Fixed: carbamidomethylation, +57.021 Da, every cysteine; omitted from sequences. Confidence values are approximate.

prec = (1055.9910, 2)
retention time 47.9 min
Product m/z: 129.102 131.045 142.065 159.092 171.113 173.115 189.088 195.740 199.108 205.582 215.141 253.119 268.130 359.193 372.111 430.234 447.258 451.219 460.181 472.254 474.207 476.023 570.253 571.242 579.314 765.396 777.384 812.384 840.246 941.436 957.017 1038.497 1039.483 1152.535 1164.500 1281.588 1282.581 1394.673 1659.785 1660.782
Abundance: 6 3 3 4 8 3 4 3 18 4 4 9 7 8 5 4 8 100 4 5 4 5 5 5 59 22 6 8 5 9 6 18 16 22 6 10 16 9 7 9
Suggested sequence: GSLTNDQLENGSEWKPTSF as its M+1 isotope (0.85)
Monoisotopic mass: 2108.9651 Da; Intensity explained: 79%; Taxon: Homo sapiens; Observed mass: 2109.967 Da (M+1 peak); Order not fixed by the main ion series: G1-T4, N5-Q7, G11-E13, P16-T17, S18-F19
Fragment ions:
  159.092 immonium W
  171.113 internal PT-CO
  189.088 internal TS
  199.108 internal PT
  215.141 internal LT
  253.119 y(2)
  359.193 b(4)
  451.219 y(4)
  460.181 internal GSEW
  570.253 b(6)-H2O
  571.242 b(6)-NH3
  579.314 y(5)
  765.396 y(6)
  812.384 b(8)-NH3
  941.436 b(9)-NH3
  1038.497 y(9)
  1152.535 y(10)
  1281.588 y(11)
  1282.581 y(11) M+1
  1394.673 y(12)
  1659.785 b(15)
  1660.782 b(15) M+1

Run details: Taxon: Homo sapiens. Peptide fragmentation: HCD.